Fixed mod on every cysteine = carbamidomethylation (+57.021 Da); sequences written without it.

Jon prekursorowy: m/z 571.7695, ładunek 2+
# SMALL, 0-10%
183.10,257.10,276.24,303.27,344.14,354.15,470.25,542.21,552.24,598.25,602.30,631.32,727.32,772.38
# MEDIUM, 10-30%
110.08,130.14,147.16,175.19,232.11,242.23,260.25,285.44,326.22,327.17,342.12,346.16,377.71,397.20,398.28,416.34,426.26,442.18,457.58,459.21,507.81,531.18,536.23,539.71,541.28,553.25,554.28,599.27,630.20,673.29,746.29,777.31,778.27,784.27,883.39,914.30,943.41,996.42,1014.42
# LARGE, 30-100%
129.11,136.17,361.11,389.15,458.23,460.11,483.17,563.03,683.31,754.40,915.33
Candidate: (pyro)-QNYALSHNGR - almost certain
Modified residues: cyclisation to pyroglutamate on the N-terminus; Molecular formula: C48H71N17O16; Calculated monoisotopic mass: 1141.5265 Da; Intensity explained: 49%; Order not shown by the fragments: Q1-Y3, L5-S6
Explained peaks: 110.08 imm(H), 136.17 imm(Y), 175.19 y1, 232.11 y2, 342.12 y6^2, 346.16 y3, 361.11 a3, 377.71 y7^2, 389.15 b3, 442.18 b4-18, 460.11 b4, 483.17 y4, 552.24 y5-18, 553.25 y5-17, 563.03 precursor-18^2, 683.31 y6, 754.40 y7, 883.39 a8, 1014.42 y9-17

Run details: The sample derives from Salmonella phage SPN3US. Sample conditions: material: cells; medium: M9CA medium with glucose. Digestion protease: trypsin. Which instrument? Orbitrap Fusion Lumos. Fragment masses are of low resolution, good to about 0.5 m/z.